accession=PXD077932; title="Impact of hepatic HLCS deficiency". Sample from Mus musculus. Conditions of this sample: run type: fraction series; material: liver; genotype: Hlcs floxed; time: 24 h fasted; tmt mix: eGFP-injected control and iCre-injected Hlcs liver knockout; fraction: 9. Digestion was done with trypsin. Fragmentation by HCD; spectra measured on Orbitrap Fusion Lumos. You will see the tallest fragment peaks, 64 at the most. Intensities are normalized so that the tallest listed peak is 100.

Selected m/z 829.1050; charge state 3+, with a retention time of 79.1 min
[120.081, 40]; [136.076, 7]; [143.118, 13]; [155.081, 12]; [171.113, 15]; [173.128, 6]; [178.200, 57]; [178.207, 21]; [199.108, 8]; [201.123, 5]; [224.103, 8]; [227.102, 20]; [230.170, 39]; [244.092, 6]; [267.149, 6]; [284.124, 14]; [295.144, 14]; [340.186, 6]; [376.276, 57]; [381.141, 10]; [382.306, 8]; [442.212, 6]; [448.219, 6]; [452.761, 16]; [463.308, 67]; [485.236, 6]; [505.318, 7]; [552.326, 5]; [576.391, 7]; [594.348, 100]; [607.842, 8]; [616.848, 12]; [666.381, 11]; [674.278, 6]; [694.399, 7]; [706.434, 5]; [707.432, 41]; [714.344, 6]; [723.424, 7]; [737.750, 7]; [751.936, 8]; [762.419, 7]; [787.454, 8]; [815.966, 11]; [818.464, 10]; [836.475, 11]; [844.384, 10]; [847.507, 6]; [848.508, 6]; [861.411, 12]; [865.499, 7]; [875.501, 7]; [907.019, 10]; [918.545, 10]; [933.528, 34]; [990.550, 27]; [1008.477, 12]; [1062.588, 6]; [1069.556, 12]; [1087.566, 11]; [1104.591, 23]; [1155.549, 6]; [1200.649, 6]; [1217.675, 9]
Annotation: {"y1": 376.276, "y2": 463.308, "y3": 594.348, "y4": 707.432, "y5": 836.475, "y6": 933.528, "y7": 990.550, "y8": 1104.591, "y9": 1217.675, "b2": 171.113, "b5": 485.236, "b8": 714.344, "b9": 861.411, "b10": 1008.477, "b11": 1155.549, "y5-H2O": 818.464, "y8-NH3": 1087.566, "y9-NH3": 1200.649, "b9-NH3": 844.384, "a2": 143.118, "int(GP)": 155.081, "int(PE-CO)": 199.108, "int(PE)": 227.102, "int(NE)": 244.092, "int(FF-CO)": 267.149, "int(GPE)": 284.124, "int(FF)": 295.144, "int(PEI)": 340.186, "int(FFF)": 442.212, "immonium F": 120.081, "cleaved tag": 230.170}
Potential peptides:
1) AVANETGAFFFLINGPEIMSK[+229.1629] - very high
Modifications: a TMT 6/10/11-plex tag on K21
Formula: C112[13C]4H178N25[15N]O32S
Error: +0.2 ppm
Cleavages seen: 15 of 20
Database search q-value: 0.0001
Protein match: Transitional endoplasmic reticulum ATPase (Vcp, Q01853)
Protein positions: 257-277
Taxon: Mus musculus
Observed mass: 2484.293 Da
Residues whose order the peaks leave open: A1-V2, A3-E5, T6-A8